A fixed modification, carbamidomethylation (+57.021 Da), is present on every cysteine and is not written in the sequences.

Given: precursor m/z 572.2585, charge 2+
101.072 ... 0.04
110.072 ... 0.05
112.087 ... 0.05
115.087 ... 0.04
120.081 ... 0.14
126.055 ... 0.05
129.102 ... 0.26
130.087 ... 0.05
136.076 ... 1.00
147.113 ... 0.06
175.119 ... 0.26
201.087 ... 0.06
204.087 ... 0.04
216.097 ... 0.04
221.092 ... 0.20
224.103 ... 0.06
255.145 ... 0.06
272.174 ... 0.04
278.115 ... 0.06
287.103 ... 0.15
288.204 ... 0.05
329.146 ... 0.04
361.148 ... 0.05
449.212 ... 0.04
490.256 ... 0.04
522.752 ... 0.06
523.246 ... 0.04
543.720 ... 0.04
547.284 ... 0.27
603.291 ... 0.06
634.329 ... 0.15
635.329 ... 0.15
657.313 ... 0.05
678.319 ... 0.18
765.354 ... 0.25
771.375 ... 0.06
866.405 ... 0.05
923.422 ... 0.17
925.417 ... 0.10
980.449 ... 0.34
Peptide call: YGGTSMGSVER
Probability correct: 0.99
Formula: C46H74N14O18S
Mass error: -0.2 ppm
Matched intensity: 61%
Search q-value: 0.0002
Order not fixed by the main ion series: S8-E10
Annotated peaks:
immonium R-17	112.087
immonium Y	136.076
y1	175.119
internal GGT	216.097
b2	221.092
b3	278.115
b4-18	361.148
y4	490.256
y5	547.284
y6	678.319
y7	765.354
y8	866.405
y9	923.422
y10	980.449

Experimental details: Proteolysis: trypsin. Fragmentation was carried out by HCD, with Q Exactive HF as the instrument.